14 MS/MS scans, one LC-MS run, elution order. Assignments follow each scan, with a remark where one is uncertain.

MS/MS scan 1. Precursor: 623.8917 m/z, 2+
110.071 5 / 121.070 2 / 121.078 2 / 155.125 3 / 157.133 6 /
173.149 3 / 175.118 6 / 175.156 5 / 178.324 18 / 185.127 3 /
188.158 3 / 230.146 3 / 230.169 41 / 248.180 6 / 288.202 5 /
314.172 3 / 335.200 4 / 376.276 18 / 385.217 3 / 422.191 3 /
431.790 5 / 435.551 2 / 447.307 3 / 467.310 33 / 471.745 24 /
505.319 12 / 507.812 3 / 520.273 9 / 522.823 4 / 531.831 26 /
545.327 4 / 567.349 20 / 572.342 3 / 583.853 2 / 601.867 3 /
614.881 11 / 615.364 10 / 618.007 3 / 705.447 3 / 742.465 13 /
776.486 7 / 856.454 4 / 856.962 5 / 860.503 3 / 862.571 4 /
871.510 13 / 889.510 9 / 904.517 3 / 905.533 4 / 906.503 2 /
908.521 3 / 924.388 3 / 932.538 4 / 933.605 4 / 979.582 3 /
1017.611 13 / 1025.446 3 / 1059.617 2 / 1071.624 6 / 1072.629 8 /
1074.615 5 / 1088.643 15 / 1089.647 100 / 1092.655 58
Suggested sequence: LAEAK[TMT6plex]EK[TMT6plex]
Posterior probability: 85%
Lower-ranked matches: IAEAK[TMT6plex]EK[TMT6plex], 15%
Mass error: -0.8 ppm | Backbone bonds with an ion: 6 of 6 | Order not fixed by the main ion series: none
Fragment annotation for the leading candidate: {"157.133": "a2", "185.127": "b2", "230.169": "cleaved tag", "314.172": "b3", "376.276": "y1", "467.310": "y4++", "505.319": "y2", "522.823": "y5-H2O++", "531.831": "y5++", "567.349": "y6++", "614.881": "precursor-H2O++", "742.465": "b5", "862.571": "y3", "871.510": "b6", "933.605": "y4"}

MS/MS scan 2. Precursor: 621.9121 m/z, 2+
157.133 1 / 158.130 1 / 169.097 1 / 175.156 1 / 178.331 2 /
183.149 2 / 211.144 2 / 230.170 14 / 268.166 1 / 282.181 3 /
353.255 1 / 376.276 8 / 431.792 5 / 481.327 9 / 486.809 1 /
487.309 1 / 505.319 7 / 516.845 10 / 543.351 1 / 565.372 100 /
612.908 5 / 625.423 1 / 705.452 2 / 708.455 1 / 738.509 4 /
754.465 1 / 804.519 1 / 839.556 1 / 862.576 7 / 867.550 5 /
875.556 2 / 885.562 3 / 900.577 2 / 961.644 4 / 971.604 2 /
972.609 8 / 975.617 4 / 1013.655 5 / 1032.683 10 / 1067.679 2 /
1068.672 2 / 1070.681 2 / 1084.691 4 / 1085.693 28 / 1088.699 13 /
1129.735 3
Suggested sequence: IPAVK[TMT6plex]EK[TMT6plex]
Posterior probability: 99%
Lower-ranked matches: -
Mass error: -1.3 ppm | Backbone bonds with an ion: 6 of 6 | Species: Homo sapiens | Order not fixed by the main ion series: none
Fragment annotation: {"169.097": "internal PA", "183.149": "a2", "211.144": "b2", "230.170": "cleaved tag", "268.166": "internal PAV", "282.181": "b3", "376.276": "y1", "481.327": "y4++", "487.309": "y2-H2O", "505.319": "y2", "516.845": "y5++", "565.372": "y6++", "612.908": "precursor-H2O++", "625.423": "internal PAVK[TMT6plex]", "738.509": "b5", "754.465": "internal PAVK[TMT6plex]E", "839.556": "a6", "862.576": "y3", "867.550": "b6", "961.644": "y4", "1032.683": "y5", "1129.735": "y6"}

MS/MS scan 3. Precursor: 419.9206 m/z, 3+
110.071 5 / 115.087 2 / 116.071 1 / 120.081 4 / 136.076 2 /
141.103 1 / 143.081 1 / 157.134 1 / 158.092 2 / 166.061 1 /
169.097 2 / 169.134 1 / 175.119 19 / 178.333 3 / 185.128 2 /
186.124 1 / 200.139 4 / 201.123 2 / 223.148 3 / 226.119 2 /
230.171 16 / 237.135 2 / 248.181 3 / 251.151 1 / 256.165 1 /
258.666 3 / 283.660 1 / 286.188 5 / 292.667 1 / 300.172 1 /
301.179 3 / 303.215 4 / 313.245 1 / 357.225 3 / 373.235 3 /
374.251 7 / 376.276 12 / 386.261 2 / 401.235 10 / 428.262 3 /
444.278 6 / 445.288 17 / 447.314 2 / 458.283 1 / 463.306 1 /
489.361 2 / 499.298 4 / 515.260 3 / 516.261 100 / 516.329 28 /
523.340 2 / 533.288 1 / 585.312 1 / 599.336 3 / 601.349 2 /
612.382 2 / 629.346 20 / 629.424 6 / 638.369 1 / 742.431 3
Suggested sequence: [TMT6plex]-NGDILLLNR picked at isotope +1
Posterior probability: 55%
Lower-ranked matches: [TMT6plex]-NGDILLLN[Deamidated]R, 20%
Fragment annotation for the leading candidate: {"158.092": "y1-NH3", "175.119": "y1", "230.171": "cleaved tag", "401.235": "b2", "516.261": "b3", "601.349": "a4", "629.346": "b4", "742.431": "b5"}

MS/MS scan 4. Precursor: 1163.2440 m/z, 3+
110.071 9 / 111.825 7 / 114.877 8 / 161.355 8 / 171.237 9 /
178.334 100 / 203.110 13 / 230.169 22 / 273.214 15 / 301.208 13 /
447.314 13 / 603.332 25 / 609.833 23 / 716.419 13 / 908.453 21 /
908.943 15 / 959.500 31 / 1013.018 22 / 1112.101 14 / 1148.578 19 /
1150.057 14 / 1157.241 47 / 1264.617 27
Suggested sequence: [TMT6plex]-ASTNIQDTEGNTPLHLAC[Carbamidomethyl]DEERVEEAK[TMT6plex] picked at isotope +2
Posterior probability: 50%
Lower-ranked matches: [TMT6plex]-ASTNIQDTEGN[Deamidated]TPLHLAC[Carbamidomethyl]DEERVEEAK[TMT6plex] picked at isotope +1, 40%
Species: Homo sapiens
Fragment annotation for the leading candidate: {"110.071": "immonium H", "230.169": "cleaved tag", "273.214": "a1", "301.208": "b1", "447.314": "y2", "603.332": "b4", "609.833": "y8++", "716.419": "b5", "959.500": "b7", "1013.018": "y15++"}

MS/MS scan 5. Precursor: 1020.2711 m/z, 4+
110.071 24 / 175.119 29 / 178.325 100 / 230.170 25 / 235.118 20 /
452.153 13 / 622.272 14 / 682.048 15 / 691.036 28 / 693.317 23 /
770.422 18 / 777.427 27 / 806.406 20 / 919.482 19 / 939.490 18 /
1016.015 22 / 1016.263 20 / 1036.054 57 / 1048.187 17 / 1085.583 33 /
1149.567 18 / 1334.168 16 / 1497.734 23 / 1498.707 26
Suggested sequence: [TMT6plex]-LHTFESHK[TMT6plex]DEIFQVHWSPHNETILASSGTDR picked at isotope +1
Posterior probability: 90%
Lower-ranked matches: -
Backbone bonds with an ion: 10 of 30 | Species: Homo sapiens | Order not fixed by the main ion series: L1-D9, E10-Q13, H15-S17, P18-N20, E21-T22, S26-D30
Fragment annotation: {"110.071": "immonium H", "175.119": "y1", "230.170": "cleaved tag", "235.118": "internal PH", "622.272": "y6", "691.036": "b13+++", "693.317": "y7", "777.427": "b9++", "806.406": "y8", "919.482": "y9", "1036.054": "b13++", "1085.583": "b14++", "1149.567": "y11", "1497.734": "y14"}

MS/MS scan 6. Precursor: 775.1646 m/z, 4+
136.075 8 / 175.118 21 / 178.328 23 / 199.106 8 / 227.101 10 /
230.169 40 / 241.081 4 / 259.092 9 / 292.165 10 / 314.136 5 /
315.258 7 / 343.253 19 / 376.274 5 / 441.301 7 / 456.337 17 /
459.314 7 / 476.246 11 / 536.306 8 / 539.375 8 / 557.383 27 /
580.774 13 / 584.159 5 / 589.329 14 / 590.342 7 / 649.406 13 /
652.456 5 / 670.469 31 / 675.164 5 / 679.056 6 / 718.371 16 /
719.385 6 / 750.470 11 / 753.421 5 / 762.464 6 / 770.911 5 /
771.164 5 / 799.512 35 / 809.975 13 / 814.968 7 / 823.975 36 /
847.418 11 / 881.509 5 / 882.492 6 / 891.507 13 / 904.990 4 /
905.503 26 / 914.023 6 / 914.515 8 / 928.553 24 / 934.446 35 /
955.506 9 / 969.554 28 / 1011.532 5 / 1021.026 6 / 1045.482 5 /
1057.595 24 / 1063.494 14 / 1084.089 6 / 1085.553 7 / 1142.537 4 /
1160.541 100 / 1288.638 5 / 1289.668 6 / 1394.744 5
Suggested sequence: LITLEEEMTK[TMT6plex]YK[TMT6plex]PESEELTAER
Posterior probability: 90%
Lower-ranked matches: -
Mass error: -0.4 ppm | Backbone bonds with an ion: 8 of 21 | Species: Homo sapiens | Order not fixed by the main ion series: L1-K12, T19-E21
Fragment annotation: {"136.075": "immonium Y", "175.118": "y1", "230.169": "cleaved tag", "314.136": "internal PES", "476.246": "y4", "580.774": "y10++", "589.329": "y5", "679.056": "b13+++", "718.371": "y6", "753.421": "internal MTK[TMT6plex]Y", "770.911": "precursor-NH3++++", "771.164": "precursor-NH3++++ M+1", "847.418": "y7", "934.446": "y8", "969.554": "b12++", "1045.482": "y9-H2O", "1063.494": "y9", "1142.537": "y10-H2O", "1160.541": "y10"}

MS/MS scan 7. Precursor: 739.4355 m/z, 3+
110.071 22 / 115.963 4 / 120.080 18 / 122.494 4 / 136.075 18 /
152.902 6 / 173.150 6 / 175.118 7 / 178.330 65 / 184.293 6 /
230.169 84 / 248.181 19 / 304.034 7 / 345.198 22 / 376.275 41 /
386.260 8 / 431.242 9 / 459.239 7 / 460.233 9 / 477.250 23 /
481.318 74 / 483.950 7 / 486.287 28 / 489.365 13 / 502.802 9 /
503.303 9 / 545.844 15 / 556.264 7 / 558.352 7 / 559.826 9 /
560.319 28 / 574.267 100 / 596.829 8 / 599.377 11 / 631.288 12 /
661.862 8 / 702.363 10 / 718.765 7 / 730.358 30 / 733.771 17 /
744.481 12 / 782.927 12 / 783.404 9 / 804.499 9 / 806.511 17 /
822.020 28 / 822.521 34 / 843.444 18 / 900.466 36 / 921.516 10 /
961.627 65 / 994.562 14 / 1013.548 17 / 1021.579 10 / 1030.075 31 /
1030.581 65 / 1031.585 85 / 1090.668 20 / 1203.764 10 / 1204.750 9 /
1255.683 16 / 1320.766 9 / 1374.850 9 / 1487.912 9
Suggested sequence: [TMT6plex]-DNN[Deamidated]GVIGLLEPMK[TMT6plex]K[TMT6plex]
Posterior probability: 98%
Lower-ranked matches: -
Mass error: -0.4 ppm | Backbone bonds with an ion: 11 of 13 | Species: Homo sapiens | Order not fixed by the main ion series: P11-K13
Fragment annotation: {"230.169": "cleaved tag", "345.198": "b1", "376.275": "y1", "431.242": "a2", "459.239": "b2", "481.318": "y4++", "545.844": "y5++", "556.264": "b3-H2O", "574.267": "b3", "631.288": "b4", "702.363": "a5", "730.358": "b5", "733.771": "precursor-NH3+++", "822.020": "y11++", "822.521": "y11++ M+1", "843.444": "b6", "900.466": "b7", "961.627": "y4", "1013.548": "b8", "1090.668": "y5", "1203.764": "y6", "1255.683": "b10"}

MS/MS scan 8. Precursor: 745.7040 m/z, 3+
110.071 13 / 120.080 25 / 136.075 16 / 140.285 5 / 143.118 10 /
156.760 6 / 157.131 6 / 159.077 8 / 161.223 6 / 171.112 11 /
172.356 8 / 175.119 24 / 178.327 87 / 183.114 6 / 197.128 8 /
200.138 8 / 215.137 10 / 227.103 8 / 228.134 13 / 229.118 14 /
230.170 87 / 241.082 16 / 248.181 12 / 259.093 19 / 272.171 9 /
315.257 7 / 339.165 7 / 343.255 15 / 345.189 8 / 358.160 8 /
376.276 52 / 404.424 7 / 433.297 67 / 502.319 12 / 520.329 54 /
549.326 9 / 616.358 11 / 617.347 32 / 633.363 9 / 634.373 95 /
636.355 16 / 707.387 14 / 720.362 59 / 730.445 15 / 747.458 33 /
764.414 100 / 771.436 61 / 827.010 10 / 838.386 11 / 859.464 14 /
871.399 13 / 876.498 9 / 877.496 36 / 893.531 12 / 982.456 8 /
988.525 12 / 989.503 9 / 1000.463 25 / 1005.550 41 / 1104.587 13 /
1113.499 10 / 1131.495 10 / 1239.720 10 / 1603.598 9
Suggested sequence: VAGTGEGGLEEMVEELNSGK[TMT6plex]
Posterior probability: 99%
Lower-ranked matches: -
Mass error: -1.7 ppm | Backbone bonds with an ion: 11 of 19 | Species: Homo sapiens | Order not fixed by the main ion series: V1-A2, T4-E11
Fragment annotation: {"143.118": "a2", "171.112": "b2", "200.138": "a3", "228.134": "b3", "230.170": "cleaved tag", "358.160": "internal VEE", "376.276": "y1", "433.297": "y2", "502.319": "y3-H2O", "520.329": "y3", "616.358": "y4-H2O", "617.347": "y4-NH3", "634.373": "y4", "747.458": "y5", "859.464": "y6-NH3", "876.498": "y6", "982.456": "b11-H2O", "988.525": "y7-NH3", "1000.463": "b11", "1005.550": "y7", "1113.499": "b12-H2O", "1131.495": "b12"}

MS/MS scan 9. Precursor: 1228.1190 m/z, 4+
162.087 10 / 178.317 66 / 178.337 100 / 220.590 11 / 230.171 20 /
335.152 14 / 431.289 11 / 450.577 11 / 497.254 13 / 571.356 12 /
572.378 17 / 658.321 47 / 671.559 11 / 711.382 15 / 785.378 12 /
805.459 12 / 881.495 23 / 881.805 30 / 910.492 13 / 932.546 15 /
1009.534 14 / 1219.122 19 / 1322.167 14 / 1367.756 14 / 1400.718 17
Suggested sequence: [TMT6plex]-SSPQK[TMT6plex]EVK[TMT6plex]YEPFSFADDIGSNNC[Carbamidomethyl]GYYDLQAVLTHQGR picked at isotope +1
Posterior probability: 60%
Lower-ranked matches: -
Fragment annotation: {"230.171": "cleaved tag", "497.254": "y4", "711.382": "y6", "881.495": "y8", "881.805": "b17+++", "932.546": "b10++", "1009.534": "y9", "1322.167": "b17++", "1400.718": "y12"}

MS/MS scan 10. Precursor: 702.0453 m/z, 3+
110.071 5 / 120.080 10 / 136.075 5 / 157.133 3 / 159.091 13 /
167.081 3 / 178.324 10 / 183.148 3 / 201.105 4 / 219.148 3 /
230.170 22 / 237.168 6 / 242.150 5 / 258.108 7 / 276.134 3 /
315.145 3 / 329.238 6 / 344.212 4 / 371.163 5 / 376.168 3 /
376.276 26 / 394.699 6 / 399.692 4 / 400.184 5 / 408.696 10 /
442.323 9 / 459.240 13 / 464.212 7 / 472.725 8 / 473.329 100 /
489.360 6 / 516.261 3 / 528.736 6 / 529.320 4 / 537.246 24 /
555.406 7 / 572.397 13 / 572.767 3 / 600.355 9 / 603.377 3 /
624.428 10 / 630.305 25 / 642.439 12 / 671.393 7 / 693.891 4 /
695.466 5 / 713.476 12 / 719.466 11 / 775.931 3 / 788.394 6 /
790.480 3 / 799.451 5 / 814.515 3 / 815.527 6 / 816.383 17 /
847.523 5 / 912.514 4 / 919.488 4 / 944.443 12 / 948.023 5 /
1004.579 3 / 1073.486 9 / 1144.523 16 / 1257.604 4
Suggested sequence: [TMT6plex]-NN[Deamidated]GNWQEALQFVPK[TMT6plex]
Posterior probability: 95%
Lower-ranked matches: -
Mass error: -0.7 ppm | Backbone bonds with an ion: 13 of 13 | Species: Homo sapiens | Order not fixed by the main ion series: none
Fragment annotation: {"120.080": "immonium F", "159.091": "immonium W", "230.170": "cleaved tag", "237.168": "y2++", "242.150": "internal LQ", "258.108": "internal QE", "276.134": "internal QF", "315.145": "internal WQ", "344.212": "b1", "376.276": "y1", "459.240": "b2", "473.329": "y2", "516.261": "b3", "572.397": "y3", "630.305": "b4", "719.466": "y4", "788.394": "a5", "816.383": "b5", "847.523": "y5", "944.443": "b6", "1073.486": "b7", "1144.523": "b8", "1257.604": "b9"}

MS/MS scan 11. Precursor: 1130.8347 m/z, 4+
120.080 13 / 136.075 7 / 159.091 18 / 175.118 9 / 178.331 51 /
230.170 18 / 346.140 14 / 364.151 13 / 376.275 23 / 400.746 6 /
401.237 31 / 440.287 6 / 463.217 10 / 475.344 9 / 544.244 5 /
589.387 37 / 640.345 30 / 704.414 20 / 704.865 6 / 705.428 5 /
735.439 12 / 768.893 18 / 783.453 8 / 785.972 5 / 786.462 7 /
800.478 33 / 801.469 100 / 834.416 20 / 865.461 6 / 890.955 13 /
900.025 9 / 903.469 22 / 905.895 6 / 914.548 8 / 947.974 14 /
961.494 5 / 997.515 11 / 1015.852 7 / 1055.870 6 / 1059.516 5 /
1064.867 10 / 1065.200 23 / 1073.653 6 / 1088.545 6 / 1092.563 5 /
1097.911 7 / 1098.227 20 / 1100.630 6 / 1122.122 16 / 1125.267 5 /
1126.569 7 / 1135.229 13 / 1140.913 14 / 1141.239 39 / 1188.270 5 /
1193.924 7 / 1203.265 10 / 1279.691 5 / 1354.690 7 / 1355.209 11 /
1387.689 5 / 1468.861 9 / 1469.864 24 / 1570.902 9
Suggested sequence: [TMT6plex]-MSMK[TMT6plex]EVDEQMLNVQNK[TMT6plex]NSSYFVEWIPN[Deamidated]NVK[TMT6plex] picked at isotope +1
Posterior probability: 90%
Lower-ranked matches: -
Backbone bonds with an ion: 14 of 29 | Order not fixed by the main ion series: M1-D7, Q14-E23
Fragment annotation: {"120.080": "immonium F", "136.075": "immonium Y", "159.091": "immonium W", "230.170": "cleaved tag", "376.275": "y1", "401.237": "y5++", "475.344": "y2", "589.387": "y3", "640.345": "b7++", "704.414": "y4", "704.865": "b8++", "768.893": "b9++", "801.469": "y5", "834.416": "b10++", "890.955": "b11++", "914.548": "y6", "947.974": "b12++", "997.515": "b13++", "1100.630": "y7", "1279.691": "b7"}

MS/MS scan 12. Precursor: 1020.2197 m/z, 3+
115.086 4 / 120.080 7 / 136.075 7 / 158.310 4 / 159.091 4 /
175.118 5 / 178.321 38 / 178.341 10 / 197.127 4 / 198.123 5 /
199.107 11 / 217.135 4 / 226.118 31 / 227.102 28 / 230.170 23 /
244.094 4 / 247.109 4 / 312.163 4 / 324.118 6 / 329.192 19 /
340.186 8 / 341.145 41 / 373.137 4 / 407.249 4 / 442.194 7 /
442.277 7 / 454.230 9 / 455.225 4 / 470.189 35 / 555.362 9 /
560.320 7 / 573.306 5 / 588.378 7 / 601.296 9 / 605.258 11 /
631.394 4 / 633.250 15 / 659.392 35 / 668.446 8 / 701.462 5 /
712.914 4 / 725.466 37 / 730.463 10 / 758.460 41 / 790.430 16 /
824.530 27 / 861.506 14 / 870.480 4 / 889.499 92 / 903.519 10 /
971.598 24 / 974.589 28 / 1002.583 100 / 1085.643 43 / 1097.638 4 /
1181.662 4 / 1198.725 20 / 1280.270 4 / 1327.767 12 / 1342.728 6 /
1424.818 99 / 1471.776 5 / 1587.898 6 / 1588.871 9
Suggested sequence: VSDK[TMT6plex]VMIPQDEYPEINFVGLLIGPR
Posterior probability: 99%
Lower-ranked matches: -
Mass error: -1.3 ppm | Backbone bonds with an ion: 18 of 24 | Species: Homo sapiens | Order not fixed by the main ion series: V1-K4, P8-D10, G23-P24
Fragment annotation: {"120.080": "immonium F", "136.075": "immonium Y", "175.118": "y1", "198.123": "internal PQ-CO", "199.107": "internal PE-CO", "226.118": "internal PQ", "227.102": "internal PE", "230.170": "cleaved tag", "244.094": "internal QD", "312.163": "y3-NH3", "329.192": "y3", "340.186": "internal PEI", "341.145": "internal PQD", "373.137": "internal QDE", "442.277": "y4", "454.230": "internal IPQD", "470.189": "internal PQDE", "555.362": "y5", "560.320": "internal SDK[TMT6plex]", "601.296": "internal PEINF", "631.394": "a4", "633.250": "internal PQDEY", "659.392": "b4", "668.446": "y6", "712.914": "y13++", "725.466": "y7", "730.463": "a5", "758.460": "b5", "824.530": "y8", "861.506": "a6", "889.499": "b6", "971.598": "y9", "974.589": "a7", "1002.583": "b7", "1085.643": "y10", "1198.725": "y11", "1327.767": "y12", "1342.728": "b10", "1424.818": "y13", "1471.776": "b11", "1587.898": "y14"}

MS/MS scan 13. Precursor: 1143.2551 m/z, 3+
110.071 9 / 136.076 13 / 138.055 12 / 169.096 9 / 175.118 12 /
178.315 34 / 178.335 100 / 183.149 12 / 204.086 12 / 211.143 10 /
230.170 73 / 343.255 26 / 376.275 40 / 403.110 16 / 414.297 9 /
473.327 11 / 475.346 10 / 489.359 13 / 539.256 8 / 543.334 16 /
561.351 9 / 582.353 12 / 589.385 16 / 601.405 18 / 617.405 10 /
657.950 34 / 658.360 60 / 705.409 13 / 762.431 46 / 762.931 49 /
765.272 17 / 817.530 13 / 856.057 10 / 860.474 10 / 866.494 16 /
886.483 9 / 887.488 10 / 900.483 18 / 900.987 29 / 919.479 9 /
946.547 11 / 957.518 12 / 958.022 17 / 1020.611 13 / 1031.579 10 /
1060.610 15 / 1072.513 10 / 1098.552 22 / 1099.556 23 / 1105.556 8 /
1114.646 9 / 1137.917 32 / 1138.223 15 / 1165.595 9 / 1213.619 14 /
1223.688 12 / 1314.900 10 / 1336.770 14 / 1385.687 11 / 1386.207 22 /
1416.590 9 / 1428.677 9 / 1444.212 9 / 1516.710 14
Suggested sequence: [TMT6plex]-IAEN[Deamidated]FK[TMT6plex]VFDFELSSQDMTTLLSYNR
Posterior probability: 90%
Lower-ranked matches: -
Mass error: +0.3 ppm | Backbone bonds with an ion: 10 of 24 | Species: Homo sapiens | Order not fixed by the main ion series: F5-D9, F10-E11, L12-S13, S14-D16, M17-L21, S22-N24
Fragment annotation: {"136.076": "immonium Y", "175.118": "y1", "230.170": "cleaved tag", "343.255": "b1", "414.297": "b2", "539.256": "y4", "543.334": "b3", "658.360": "b4", "762.431": "b9++", "762.931": "b9++ M+1", "900.483": "b11++", "900.987": "b11++ M+1", "1098.552": "y9", "1099.556": "b15-NH3++", "1165.595": "b16++", "1385.687": "y21++", "1428.677": "y12"}

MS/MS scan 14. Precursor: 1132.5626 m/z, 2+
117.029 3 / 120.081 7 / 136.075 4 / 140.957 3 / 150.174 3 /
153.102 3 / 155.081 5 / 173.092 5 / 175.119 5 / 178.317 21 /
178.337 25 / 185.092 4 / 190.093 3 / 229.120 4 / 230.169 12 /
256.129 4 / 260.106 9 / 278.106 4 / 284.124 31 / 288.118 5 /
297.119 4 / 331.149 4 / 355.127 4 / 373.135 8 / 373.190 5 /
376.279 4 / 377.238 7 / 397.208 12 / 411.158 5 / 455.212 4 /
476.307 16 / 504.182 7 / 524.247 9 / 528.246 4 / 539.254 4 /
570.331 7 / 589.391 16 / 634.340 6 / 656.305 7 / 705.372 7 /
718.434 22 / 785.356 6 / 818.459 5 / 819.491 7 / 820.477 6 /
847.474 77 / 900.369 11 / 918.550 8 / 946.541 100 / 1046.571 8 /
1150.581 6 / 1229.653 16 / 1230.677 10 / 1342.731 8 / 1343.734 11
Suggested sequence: [TMT6plex]-FVIEEVPGELMQEDLATD
Posterior probability: 90%
Lower-ranked matches: -
Mass error: -1.2 ppm | Backbone bonds with an ion: 8 of 17 | Order not fixed by the main ion series: P7-E9, M11-D18
Fragment annotation: {"120.081": "immonium F", "155.081": "internal PG", "173.092": "internal AT", "230.169": "cleaved tag", "260.106": "internal MQ", "284.124": "internal PGE", "288.118": "y3-H2O", "355.127": "internal QED-H2O", "373.135": "internal QED", "373.190": "internal LMQ", "377.238": "b1", "397.208": "internal PGEL", "455.212": "internal EEVP", "476.307": "b2", "528.246": "internal PGELM", "589.391": "b3", "656.305": "internal PGELMQ", "718.434": "b4", "847.474": "b5", "918.550": "a6", "946.541": "b6", "1229.653": "b9", "1342.731": "b10", "1343.734": "b10 M+1"}

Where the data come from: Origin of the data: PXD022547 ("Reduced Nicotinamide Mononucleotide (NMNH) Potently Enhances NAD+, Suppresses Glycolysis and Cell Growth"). The sample was sourced from Homo sapiens. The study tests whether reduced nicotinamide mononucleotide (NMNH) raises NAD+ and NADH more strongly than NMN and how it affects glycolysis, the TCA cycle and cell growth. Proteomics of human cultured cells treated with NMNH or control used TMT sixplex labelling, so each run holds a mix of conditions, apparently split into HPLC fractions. The proteins underwent trypsin digestion. These are HCD spectra acquired on Orbitrap Fusion Lumos.